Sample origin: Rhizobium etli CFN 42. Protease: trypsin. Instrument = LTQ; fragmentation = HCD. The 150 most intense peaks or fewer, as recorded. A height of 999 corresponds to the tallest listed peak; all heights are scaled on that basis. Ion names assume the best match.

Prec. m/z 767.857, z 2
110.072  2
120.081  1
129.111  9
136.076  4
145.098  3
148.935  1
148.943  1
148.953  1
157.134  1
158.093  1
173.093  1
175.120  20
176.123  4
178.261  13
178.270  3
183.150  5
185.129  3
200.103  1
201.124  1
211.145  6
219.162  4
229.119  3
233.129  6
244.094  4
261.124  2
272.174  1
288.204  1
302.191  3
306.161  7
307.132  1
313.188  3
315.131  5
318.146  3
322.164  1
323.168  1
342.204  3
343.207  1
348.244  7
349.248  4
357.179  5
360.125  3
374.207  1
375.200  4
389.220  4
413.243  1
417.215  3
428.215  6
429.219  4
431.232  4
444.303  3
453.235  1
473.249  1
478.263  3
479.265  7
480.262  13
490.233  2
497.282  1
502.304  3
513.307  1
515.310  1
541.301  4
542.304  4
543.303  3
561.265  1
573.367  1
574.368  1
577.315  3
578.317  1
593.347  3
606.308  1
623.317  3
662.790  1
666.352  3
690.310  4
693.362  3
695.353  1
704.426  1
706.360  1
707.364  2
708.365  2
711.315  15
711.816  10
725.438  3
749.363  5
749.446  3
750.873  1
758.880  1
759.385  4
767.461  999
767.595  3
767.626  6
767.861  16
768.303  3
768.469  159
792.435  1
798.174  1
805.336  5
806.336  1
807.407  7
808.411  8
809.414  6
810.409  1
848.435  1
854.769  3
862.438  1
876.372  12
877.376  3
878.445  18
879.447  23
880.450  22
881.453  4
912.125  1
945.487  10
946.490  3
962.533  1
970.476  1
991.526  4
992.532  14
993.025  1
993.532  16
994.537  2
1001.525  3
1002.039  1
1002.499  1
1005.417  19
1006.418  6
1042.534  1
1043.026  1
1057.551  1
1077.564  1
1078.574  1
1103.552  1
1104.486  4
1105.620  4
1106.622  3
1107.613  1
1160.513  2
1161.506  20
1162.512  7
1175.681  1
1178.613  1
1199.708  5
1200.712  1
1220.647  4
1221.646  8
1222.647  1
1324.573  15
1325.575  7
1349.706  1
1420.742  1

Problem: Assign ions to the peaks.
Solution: 136.076 [immonium Y], 158.093 [y1-NH3], 175.120 [y1], 176.123 [y1 isotope], 183.150 [a2], 211.145 [b2], 318.146 [int(PYG)], 357.179 [int(GVQ[Deamidated]A)], 374.207 [b3], 375.200 [y3], 417.215 [int(PYGV)], 431.232 [b4], 490.233 [y4], 561.265 [y5], 662.790 [y12 2+], 690.310 [y6], 711.315 [y13 2+], 711.816 [y13 2+ isotope], 767.861 [p 2+], 805.336 [y7], 806.336 [y7 isotope], 876.372 [y8], 877.376 [y8 isotope], 1005.417 [y9], 1006.418 [y9 isotope], 1104.486 [y10], 1160.513 [b11], 1161.506 [y11], 1162.512 [y11 isotope], 1324.573 [y12], 1325.575 [y12 isotope]

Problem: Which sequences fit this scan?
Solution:
#1 LPYGVQ[Deamidated]ADEADAER [firm]

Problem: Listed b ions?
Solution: b2, b3, b4 and b11.

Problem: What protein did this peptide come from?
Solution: NH(3)-dependent NAD(+) synthetase (nadE-1, A0AAN1BE72), residues 84 to 97.